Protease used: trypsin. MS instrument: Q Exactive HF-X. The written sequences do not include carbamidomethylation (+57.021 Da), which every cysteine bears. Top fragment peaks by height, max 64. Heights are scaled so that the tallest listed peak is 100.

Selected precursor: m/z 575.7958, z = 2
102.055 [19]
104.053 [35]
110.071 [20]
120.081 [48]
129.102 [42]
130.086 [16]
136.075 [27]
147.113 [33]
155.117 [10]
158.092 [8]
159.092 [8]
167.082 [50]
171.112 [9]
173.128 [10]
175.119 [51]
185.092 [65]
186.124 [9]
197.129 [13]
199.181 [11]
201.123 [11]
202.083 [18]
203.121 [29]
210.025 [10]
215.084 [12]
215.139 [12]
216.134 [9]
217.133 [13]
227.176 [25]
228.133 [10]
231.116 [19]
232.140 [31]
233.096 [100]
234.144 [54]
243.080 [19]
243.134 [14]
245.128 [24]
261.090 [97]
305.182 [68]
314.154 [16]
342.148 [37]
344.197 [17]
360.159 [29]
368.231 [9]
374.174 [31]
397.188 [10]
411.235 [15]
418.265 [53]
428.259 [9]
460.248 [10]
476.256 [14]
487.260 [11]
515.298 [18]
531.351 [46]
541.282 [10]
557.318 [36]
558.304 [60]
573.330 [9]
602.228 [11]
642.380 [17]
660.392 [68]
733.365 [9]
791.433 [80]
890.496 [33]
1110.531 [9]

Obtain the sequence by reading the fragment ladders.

Charge 2+ and m/z 575.7958 put the neutral mass of the precursor at 1149.577 Da.

Series: y; read from: C-terminus; start: water plus a proton (19.018):
y1 147.113: +128.095 = K
y2 234.144: +87.031 = S
y3 305.182: +71.038 = A
y4 418.265: +113.083 = L/I
y5 531.351: +113.086 = L/I
y6 660.392: +129.041 = E
y7 791.433: +131.041 = M
y8 890.496: +99.063 = V
Remaining mass between the last y ion and MH+: 260.09 = tentatively E + M, order unknown

b series | from N-terminus | start H+ (1.007):
b2 261.090: +260.083 = tentatively E + M, order unknown
b3 360.159: +99.069 = V

From these steps alone: <260.083>VMELLASK. Each L may be isoleucine.

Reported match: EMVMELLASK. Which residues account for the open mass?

EM accounts for the 260.083 gap (calc. 260.083).
Peptide mass: 1149.577 Da (calculated).

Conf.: very strong, 99%
Marked peaks:
102.055  a(1)
104.053  imm. M
129.102  y(1)-H2O
130.086  y(1)-NH3
147.113  y(1)
199.181  internal LL-CO
203.121  internal MV-CO
215.139  internal EL-CO
216.134  y(2)-H2O
227.176  internal LL
231.116  internal MV
233.096  a(2)
234.144  y(2)
243.080  b(2)-H2O
243.134  internal EL
261.090  b(2)
305.182  y(3)
342.148  b(3)-H2O
360.159  b(3)
374.174  internal MEL
418.265  y(4)
487.260  internal MELL
531.351  y(5)
602.228  b(5)-H2O
642.380  y(6)-H2O
660.392  y(6)
791.433  y(7)
890.496  y(8)